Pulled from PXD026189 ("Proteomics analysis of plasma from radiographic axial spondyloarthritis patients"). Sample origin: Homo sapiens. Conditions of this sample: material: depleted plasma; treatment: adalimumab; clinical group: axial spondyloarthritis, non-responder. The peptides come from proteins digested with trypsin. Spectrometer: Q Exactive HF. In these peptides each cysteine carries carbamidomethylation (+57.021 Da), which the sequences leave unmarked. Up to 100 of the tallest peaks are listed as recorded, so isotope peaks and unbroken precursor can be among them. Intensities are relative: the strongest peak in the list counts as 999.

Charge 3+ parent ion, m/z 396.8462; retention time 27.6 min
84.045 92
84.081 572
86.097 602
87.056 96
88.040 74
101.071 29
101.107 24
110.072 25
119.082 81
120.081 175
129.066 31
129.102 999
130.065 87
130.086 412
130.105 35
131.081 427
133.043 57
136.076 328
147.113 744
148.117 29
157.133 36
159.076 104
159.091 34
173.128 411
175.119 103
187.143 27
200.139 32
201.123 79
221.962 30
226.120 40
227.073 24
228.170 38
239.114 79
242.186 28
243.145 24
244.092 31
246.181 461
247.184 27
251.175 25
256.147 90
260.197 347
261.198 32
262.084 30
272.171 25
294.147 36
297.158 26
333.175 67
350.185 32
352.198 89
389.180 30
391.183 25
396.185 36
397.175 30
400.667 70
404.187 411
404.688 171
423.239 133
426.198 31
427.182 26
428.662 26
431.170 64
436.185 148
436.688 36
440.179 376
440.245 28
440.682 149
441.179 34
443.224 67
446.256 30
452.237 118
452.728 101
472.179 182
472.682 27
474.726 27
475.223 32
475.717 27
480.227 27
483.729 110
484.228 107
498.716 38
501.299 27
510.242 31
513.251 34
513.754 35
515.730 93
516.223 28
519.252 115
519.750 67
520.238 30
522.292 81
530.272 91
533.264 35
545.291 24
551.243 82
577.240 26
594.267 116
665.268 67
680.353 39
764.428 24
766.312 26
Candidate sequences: unidentified